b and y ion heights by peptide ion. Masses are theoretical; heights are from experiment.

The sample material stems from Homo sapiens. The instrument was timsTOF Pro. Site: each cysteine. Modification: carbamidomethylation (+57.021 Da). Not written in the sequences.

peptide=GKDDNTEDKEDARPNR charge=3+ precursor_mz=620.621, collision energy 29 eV
{307.180, 68%} y5^2|{493.262, 91%} y8^2|{613.353, 44%} y5|{615.297, 100%} y10^2|{665.821, 78%} y11^2|{722.842, 83%} y12^2|{780.356, 98%} y13^2|{837.869, 94%} y14^2
{875.338, 56%} b8|{985.517, 7%} y8

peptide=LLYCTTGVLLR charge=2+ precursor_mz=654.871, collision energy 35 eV
{288.203, 56%} y2|{390.239, 51%} b3|{401.287, 81%} y3|{500.355, 100%} y4|{658.425, 55%} y6|{759.472, 70%} y7|{919.503, 58%} y8|{1082.566, 46%} y9

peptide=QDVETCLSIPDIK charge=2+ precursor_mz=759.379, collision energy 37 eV
{244.093, 55%} b2|{260.197, 40%} y2|{375.224, 61%} y3|{472.277, 100%} y4|{573.251, 12%} b5|{585.361, 40%} y5|{672.393, 57%} y6|{785.477, 11%} y7
{933.398, 22%} b8|{945.507, 45%} y8|{1046.482, 28%} b9|{1046.555, 57%} y9|{1175.598, 59%} y10|{1274.666, 21%} y11|{1389.693, 23%} y12